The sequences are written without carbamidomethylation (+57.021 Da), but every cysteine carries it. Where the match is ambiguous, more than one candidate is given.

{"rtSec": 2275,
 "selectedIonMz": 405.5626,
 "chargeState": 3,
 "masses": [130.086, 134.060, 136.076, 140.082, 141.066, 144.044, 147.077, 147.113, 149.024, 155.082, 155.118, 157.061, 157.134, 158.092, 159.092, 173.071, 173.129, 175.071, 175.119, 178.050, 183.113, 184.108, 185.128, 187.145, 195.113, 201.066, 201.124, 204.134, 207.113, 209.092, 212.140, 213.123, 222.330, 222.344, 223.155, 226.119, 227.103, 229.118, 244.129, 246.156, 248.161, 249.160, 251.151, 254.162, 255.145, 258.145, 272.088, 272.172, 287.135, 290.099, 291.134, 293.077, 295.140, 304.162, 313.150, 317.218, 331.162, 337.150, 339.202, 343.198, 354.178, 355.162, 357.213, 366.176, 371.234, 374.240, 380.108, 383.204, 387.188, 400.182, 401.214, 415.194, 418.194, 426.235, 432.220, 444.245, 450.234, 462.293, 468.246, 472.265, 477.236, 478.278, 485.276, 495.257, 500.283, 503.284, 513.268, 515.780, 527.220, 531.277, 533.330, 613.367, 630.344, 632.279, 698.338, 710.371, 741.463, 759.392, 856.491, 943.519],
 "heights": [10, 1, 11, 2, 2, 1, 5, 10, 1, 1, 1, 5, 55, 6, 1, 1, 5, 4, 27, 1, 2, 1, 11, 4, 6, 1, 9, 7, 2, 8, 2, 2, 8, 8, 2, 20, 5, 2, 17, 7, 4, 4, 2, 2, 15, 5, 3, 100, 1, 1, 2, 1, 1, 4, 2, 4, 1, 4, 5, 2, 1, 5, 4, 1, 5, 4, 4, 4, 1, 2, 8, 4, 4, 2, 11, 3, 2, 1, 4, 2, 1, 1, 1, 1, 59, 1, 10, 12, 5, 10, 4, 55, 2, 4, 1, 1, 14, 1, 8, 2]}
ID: ALSSDKIVEPR
Confidence: almost certain
Not ruled out: nothing close
Modifications: none; Error: -0.6 ppm; Protein's organism: Cajanus cajan; Order taken from the database: A1-L2
Peak annotations:
y2	272.172
y4	500.283
y5	613.367
a2	157.134
y1	175.119
internal DK	244.129
y2-NH3	255.145
y6	741.463
y9++	515.780
b2	185.128
internal LS	201.124
internal EP-H2O	209.092
y3	401.214
y7	856.491
y1-NH3	158.092
internal SS-CO	147.077
internal SS-H2O	157.061
y6++	371.234
internal EP	227.103
internal LS-CO	173.129
internal SS	175.071
internal SSDK	418.194
y3-H2O	383.204
internal DKI	357.213
internal SSD-H2O	272.088
internal SDKI	444.245
internal SDK-H2O	313.150
internal LS-H2O	183.113
internal VE	229.118
y2-H2O	254.162
internal SSD	290.099
internal SDK	331.162

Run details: The specimen is from Cajanus cajan. Leaf protein extraction, FASP digestion with trypsin, C18 stage-tip cleanup, LC-MS/MS on Q Exactive HF. The sample: material: leaf. The protease used was trypsin. Spectra from Q Exactive HF.